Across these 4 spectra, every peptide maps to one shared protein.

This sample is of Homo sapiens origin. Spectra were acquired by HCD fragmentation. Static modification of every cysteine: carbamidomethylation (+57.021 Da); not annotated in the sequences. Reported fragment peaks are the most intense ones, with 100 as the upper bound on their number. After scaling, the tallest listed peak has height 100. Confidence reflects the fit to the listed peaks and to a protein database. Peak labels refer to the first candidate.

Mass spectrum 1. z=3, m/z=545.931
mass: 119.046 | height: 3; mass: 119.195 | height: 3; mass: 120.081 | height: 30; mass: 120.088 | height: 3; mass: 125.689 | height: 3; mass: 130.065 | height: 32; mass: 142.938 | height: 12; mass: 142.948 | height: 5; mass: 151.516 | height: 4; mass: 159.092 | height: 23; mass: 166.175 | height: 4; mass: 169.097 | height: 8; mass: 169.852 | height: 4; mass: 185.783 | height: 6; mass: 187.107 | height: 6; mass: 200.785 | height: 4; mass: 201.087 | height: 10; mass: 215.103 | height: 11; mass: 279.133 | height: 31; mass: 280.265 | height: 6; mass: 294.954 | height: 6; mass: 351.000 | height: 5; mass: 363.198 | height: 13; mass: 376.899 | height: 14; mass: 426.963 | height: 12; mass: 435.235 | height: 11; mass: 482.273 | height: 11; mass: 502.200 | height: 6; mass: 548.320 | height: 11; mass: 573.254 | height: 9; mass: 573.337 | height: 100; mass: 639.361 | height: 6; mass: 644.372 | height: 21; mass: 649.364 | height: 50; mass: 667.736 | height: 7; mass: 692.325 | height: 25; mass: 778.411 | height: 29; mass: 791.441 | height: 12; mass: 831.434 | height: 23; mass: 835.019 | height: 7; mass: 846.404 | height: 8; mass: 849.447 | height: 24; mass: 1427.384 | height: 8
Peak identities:
159.092,imm(W)
187.107,a2
215.103,b2
279.133,y2
435.235,y3
548.320,y4
649.364,y5
778.411,y6
831.434,y7-18
849.447,y7
Interpretation: VDAEWWAETLRPY
Probability correct: 99%

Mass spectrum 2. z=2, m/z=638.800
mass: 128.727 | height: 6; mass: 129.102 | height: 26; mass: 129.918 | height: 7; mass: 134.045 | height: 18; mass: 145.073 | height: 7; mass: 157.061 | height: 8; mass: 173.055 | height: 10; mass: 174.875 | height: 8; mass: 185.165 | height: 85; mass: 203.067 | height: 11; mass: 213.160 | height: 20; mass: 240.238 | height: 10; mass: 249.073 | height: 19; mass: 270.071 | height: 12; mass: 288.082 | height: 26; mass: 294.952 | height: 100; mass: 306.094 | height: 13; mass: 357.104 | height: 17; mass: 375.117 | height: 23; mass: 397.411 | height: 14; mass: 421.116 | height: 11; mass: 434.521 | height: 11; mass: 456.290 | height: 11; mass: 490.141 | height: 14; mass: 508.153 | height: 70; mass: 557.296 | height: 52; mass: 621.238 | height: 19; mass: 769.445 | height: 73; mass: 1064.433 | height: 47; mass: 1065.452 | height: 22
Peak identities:
134.045,y1
173.055,internal DG
185.165,a2
203.067,internal SD
213.160,b2
249.073,y2
288.082,y3-18
306.094,y3
375.117,internal SDGD
421.116,y4
456.290,b4
490.141,y5-18
508.153,y5
621.238,y6
769.445,b7
1064.433,y10
Interpretation: VIKDEALSDGDD
Probability correct: 99%

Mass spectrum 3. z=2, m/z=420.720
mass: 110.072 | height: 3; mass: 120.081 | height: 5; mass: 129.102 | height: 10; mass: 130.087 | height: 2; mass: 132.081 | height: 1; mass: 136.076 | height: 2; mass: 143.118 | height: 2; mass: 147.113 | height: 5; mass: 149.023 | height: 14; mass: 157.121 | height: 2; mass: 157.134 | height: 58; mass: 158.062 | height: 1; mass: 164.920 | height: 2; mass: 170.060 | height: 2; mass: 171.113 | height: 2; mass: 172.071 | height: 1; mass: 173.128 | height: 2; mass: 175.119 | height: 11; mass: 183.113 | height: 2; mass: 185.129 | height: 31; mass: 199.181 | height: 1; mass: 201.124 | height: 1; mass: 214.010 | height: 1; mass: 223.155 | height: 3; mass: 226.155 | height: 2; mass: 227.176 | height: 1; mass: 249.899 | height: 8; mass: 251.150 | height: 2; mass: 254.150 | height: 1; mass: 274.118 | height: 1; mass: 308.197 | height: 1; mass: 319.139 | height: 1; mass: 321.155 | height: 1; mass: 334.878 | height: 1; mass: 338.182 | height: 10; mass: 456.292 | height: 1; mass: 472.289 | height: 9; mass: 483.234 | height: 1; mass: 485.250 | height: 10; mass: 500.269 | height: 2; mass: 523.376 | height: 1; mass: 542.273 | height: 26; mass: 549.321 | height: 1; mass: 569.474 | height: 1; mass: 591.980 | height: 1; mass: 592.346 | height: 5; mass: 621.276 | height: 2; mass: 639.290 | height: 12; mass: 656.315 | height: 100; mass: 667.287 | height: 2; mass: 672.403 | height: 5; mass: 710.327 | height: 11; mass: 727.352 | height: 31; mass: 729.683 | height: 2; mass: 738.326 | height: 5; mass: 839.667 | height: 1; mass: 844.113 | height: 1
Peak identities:
120.081,imm(F)
136.076,imm(Y)
157.134,a2
172.071,internal NG
175.119,y1
185.129,b2
319.139,internal NGF
321.155,y2-17
338.182,y2
485.250,y3
542.273,y4
639.290,y5-17
656.315,y5
710.327,y6-17
727.352,y6
Interpretation: LANGFYR
Probability correct: 90%

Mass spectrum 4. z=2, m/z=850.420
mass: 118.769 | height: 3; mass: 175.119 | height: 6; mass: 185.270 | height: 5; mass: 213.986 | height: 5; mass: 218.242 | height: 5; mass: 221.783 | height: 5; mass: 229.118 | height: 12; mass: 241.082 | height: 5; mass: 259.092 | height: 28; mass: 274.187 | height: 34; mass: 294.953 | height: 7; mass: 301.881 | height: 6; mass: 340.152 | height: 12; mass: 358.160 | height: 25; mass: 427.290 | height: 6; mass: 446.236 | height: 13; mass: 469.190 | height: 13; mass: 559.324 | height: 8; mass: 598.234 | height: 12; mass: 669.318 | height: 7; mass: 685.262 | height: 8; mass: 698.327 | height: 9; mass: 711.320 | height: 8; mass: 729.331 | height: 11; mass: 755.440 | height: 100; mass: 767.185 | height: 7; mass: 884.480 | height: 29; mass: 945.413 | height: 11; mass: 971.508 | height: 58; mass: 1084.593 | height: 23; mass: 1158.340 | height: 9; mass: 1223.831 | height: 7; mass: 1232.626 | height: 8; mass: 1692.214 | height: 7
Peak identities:
175.119,y1
229.118,internal EV
241.082,b2-18
259.092,b2
274.187,y2
340.152,b3-18
358.160,b3
446.236,y4
469.190,b4-18
559.324,y5
598.234,b5-18
711.320,b6-18
729.331,b6
755.440,y7
884.480,y8
945.413,b8
971.508,y9
1084.593,y10
Interpretation: EEVEELSEPVLGDVR
Probability correct: 99%

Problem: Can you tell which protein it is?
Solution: DNA repair protein complementing XP-C cells (XPC, Q01831).

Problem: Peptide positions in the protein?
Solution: VIKDEALSDGDD (87-98), EEVEELSEPVLGDVR (134-148), LANGFYR (214-220), VDAEWWAETLRPY (598-610).

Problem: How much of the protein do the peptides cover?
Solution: 5%, that is 47 of 940 residues.